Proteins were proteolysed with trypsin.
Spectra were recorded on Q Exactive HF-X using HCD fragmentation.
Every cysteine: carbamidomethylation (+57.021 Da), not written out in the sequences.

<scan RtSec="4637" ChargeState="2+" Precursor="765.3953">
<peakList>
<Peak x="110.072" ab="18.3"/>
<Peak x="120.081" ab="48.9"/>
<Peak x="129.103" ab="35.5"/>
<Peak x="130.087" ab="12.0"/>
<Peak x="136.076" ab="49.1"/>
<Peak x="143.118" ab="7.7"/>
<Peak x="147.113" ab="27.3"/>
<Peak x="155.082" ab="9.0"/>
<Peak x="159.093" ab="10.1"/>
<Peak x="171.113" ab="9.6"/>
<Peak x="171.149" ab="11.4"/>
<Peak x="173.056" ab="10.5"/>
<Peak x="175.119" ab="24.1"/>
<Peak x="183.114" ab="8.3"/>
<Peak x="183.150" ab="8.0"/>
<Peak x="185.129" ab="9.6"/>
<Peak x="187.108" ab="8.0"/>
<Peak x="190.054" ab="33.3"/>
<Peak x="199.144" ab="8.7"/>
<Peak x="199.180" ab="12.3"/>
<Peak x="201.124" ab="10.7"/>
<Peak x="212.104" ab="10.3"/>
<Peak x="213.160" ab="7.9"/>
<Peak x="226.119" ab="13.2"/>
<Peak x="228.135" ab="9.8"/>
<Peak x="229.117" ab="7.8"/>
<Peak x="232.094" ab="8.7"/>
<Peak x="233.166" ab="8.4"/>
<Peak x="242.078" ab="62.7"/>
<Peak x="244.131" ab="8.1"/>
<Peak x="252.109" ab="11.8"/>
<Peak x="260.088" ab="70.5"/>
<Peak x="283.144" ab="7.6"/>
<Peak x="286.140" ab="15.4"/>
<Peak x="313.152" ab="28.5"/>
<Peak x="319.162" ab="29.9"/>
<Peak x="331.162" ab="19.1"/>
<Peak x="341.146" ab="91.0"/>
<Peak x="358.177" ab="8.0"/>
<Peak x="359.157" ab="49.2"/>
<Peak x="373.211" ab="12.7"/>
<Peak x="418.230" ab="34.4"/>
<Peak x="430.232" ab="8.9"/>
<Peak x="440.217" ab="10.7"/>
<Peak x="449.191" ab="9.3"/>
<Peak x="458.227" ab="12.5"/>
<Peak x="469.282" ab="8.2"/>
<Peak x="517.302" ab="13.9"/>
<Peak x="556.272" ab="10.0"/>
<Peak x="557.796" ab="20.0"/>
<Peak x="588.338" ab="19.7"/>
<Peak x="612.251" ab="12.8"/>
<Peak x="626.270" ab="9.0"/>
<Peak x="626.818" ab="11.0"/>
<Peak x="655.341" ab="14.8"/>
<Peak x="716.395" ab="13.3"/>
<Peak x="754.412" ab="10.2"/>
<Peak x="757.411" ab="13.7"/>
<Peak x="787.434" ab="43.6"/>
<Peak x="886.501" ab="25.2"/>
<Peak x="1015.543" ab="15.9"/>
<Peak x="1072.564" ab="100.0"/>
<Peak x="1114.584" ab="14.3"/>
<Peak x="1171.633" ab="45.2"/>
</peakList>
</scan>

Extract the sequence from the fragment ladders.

The precursor is at m/z 765.3953, its charge is 2+, and its neutral mass is 1528.776 Da.

y series, read from the C-terminus, starting from water plus a proton (19.018):
y1 147.113: +128.095 = K
y3 319.162: +172.049 = a gap that fits D + G (order open)
y4 418.230: +99.068 = V
y5 517.302: +99.072 = V
y6 588.338: +71.036 = A
y7 716.395: +128.057 = Q
y8 787.434: +71.039 = A
y9 886.501: +99.067 = V
y10 1015.543: +129.042 = E
y11 1072.564: +57.021 = G
y12 1171.633: +99.069 = V
Delta mass, final y ion to intact peptide (MH+): 358.15 = an unread stretch

b series, read from the N-terminus, starting from a proton (1.007):
b2 173.056: +172.049 = a gap that fits D + G (order open)
b3 260.088: +87.032 = S
b4 359.157: +99.069 = V
b5 458.227: +99.070 = V

Sequence with mass gaps: (172.049 Da)SVVGEVAQAVV(172.049 Da)K.

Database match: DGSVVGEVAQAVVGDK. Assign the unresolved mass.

172.049 Da is DG, whose residues add up to 172.048.
172.049 Da is GD, whose residues add up to 172.048.
Total: 1528.773 Da calculated, 1528.776 Da from the precursor.

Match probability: 99%
Labelled peaks:
y1-H2O: 129.103
y1-NH3: 130.087
VA-CO internal: 143.118
y1: 147.113
VA internal: 171.113
VV-CO internal: 171.149
b2: 173.056
SV internal: 187.108
VV internal: 199.144
EV-CO internal: 201.124
EV internal: 229.117
a3: 232.094
b3-H2O: 242.078
y2-H2O: 244.131
b3: 260.088
VGE internal: 286.140
y3: 319.162
a4: 331.162
b4-H2O: 341.146
b4: 359.157
y4: 418.230
a5: 430.232
b5-H2O: 440.217
b5: 458.227
y5: 517.302
y6: 588.338
y7: 716.395
y8: 787.434
y9: 886.501
y10: 1015.543
y11: 1072.564
y12: 1171.633